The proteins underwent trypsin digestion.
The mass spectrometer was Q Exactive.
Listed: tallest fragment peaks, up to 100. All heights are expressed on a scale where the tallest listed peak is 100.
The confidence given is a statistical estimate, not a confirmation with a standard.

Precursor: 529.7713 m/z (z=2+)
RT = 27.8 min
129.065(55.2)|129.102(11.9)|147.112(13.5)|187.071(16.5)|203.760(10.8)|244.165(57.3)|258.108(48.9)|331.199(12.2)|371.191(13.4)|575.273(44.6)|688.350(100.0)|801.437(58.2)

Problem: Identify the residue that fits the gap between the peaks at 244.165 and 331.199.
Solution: Subtraction gives 87.034, which matches the residue mass of serine (S) (87.032).

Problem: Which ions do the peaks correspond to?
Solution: 147.112 (y1 +K); 244.165 (y2 +P); 331.199 (y3 +S); 575.273 (y5 +ED); 688.350 (y6 +L); 801.437 (y7 +L); 129.065 (b2 +AG); 258.108 (b3 +E); 371.191 (b4 +L); 129.102 (y1-H2O); 187.071 (GE internal)

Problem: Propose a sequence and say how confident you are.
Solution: AGELLEDSPK (secure)

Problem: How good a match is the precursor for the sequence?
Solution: The m/z should be 529.7719 in theory, so the error is -1.0 ppm.

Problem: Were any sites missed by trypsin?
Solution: Missed cleavages: none.